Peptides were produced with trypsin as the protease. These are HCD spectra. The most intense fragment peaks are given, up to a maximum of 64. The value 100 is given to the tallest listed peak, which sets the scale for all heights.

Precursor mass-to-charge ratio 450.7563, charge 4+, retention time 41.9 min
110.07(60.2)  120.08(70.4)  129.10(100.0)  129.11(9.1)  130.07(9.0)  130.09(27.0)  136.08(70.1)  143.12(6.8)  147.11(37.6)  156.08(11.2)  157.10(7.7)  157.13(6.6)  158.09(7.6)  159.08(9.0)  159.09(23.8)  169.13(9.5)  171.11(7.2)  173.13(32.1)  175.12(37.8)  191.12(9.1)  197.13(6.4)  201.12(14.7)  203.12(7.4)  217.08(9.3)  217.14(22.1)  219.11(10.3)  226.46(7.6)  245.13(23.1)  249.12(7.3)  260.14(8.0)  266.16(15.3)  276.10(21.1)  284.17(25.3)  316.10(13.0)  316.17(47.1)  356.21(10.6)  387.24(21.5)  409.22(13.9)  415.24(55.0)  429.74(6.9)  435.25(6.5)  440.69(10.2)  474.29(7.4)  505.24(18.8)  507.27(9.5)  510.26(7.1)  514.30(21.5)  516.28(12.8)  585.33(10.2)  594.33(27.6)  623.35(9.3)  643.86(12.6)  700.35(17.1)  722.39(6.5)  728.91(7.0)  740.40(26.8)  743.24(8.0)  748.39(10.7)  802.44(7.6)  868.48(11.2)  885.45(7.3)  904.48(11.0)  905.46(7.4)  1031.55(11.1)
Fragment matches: 129.10: y1-H2O, 120.08: imm. F, 136.08: imm. Y, 110.07: imm. H, 415.24: b4, 316.17: int PFA, 147.11: y1, 594.33: y10^2+, 130.09: y1-NH3, 740.40: y6, 284.17: y2, 245.13: int PF, 217.14: int PF-CO, 514.30: b5, 387.24: a4, 266.16: y2-H2O, 516.28: y8^2+, 643.86: y11^2+, 868.48: y7, 1031.55: y8, 219.11: int FA, 169.13: a2, 507.27: y8-H2O^2+, 191.12: int FA-CO, 157.10: int VG, 802.44: y14^2+, 171.11: int AV, 728.91: y13^2+, 143.12: int AV-CO, 722.39: y6-H2O, 197.13: b2
What it could be:
1. VPFAVVGVYKEDLVHK (99%)
Modifications: none | Precursor error: -1.1 ppm | Measured neutral mass: 1798.996 Da | Residues whose order the peaks leave open: V1-P2, G7-V8, E11-V14